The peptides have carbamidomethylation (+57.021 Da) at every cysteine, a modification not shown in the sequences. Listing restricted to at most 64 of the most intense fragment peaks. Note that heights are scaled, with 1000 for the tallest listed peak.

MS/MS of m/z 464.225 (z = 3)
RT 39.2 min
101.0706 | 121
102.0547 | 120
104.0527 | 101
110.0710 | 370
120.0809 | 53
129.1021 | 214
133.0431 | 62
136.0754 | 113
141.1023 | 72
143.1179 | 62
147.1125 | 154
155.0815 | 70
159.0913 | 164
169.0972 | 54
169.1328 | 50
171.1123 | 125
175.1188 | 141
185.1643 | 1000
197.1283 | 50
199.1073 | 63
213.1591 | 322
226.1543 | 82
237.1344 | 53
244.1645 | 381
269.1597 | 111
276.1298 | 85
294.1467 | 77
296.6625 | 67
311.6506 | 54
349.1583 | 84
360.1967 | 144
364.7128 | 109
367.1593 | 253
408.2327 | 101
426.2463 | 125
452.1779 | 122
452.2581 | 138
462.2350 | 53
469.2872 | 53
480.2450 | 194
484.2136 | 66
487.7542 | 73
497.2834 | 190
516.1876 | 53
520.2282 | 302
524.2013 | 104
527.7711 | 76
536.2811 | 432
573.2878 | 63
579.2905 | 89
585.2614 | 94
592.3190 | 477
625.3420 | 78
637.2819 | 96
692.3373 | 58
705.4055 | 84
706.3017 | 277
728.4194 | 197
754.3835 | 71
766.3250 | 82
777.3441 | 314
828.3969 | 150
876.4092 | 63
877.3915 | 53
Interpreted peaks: {"y1 +K": 147.1125, "y2 +M(+15.99)": 294.1467, "y4 +DD": 524.2013, "y5 +L": 637.2819, "y6 +E": 766.3250, "b4": 426.2463, "b5 +A": 497.2834, "b6 +Q": 625.3420, "b7 +E": 754.3835, "y1-18": 129.1021, "y5-64": 573.2878, "b4-18": 408.2327, "a5": 469.2872, "immonium Q": 101.0706, "immonium E": 102.0547, "immonium M": 104.0527}
Candidate peptides:
  RAPTAQELDDM(+15.99)K 0.90
PTMs: oxidation on M11; Calculated monoisotopic mass: 1389.6558 Da; Stretches of unproven order: R1-T4
Likely co-fragmented peptide: M(+15.99)GSSHVAWCANR, 3+, precursor 464.54. Ions: y1 175.1188, y3 360.1967, b5 516.1876, y4 520.2282, y6 777.3441, y7 876.4092

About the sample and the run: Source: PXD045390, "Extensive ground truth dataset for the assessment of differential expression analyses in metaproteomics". Proteins were proteolysed with trypsin. Data were collected with HCD fragmentation on Orbitrap Exploris 480.